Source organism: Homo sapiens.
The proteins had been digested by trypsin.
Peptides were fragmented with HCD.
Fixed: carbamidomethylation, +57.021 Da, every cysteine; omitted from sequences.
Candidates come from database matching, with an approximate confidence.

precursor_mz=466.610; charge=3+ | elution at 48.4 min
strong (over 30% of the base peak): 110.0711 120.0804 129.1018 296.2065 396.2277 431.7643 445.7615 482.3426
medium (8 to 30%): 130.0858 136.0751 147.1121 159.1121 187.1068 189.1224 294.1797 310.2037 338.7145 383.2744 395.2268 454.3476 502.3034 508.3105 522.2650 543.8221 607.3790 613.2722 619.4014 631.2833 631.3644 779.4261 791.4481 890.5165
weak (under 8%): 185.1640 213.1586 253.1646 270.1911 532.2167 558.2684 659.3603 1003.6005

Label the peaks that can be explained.
147.1121: y1 +K
294.1797: y2 +F
395.2268: y3 +T
508.3105: y4 +L
607.3790: y5 +V
779.4261: y7 +GD
270.1911: b2 +LR
383.2744: b3 +I
482.3426: b4 +V
619.4014: b5 +H
310.2037: b5^2+
338.7145: b6^2+ +G
791.4481: b7 +D
396.2277: b7^2+
890.5165: b8 +V
445.7615: b8^2+
1003.6005: b9 +L
502.3034: b9^2+
129.1018: y1-18
130.0858: y1-17
253.1646: b2-17
543.8221: b10-18^2+
454.3476: a4
185.1640: IV-28 internal
213.1586: IV internal
110.0711: immonium H
120.0804: immonium F

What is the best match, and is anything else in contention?
LRIVHGDVLTFK
Match probability: 0.99

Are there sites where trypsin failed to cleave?
Total missed: 1 (after R2).